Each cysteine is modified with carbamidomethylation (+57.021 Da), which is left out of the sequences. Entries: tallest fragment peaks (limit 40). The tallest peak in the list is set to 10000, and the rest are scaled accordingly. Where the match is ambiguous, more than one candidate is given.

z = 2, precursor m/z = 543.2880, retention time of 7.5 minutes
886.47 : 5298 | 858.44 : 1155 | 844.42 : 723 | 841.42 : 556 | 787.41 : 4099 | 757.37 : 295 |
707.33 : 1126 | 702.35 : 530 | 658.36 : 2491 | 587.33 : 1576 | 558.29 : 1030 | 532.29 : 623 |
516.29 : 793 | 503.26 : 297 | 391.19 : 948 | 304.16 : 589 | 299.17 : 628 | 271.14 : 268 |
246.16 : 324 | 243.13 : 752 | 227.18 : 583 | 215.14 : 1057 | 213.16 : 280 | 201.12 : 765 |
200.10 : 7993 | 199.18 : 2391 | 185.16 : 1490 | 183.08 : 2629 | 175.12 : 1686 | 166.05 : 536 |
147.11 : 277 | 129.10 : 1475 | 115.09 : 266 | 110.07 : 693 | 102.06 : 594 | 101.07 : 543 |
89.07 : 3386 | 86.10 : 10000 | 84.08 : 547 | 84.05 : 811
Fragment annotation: 200.10: b2, 886.47: y9, 787.41: y8, 183.08: b2-NH3, 658.36: y7, 175.12: y1, 587.33: y6, 84.05: E-H2O immonium, 516.29: y5, 299.17: b3, 102.06: E immonium, 101.07: Q immonium, 246.16: y2, 271.14: internal AAQ
Leading candidate: AQVEAAQAAAR
Estimated probability: 99%
PTMs: none | Calculated mass: 1084.5625 Da | Neutral mass: 1084.561 Da

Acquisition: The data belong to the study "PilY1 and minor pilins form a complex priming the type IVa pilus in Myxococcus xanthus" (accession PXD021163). The sample comes from Myxococcus xanthus DK 1622. For digestion, trypsin was used. Instrument for these spectra: Q Exactive.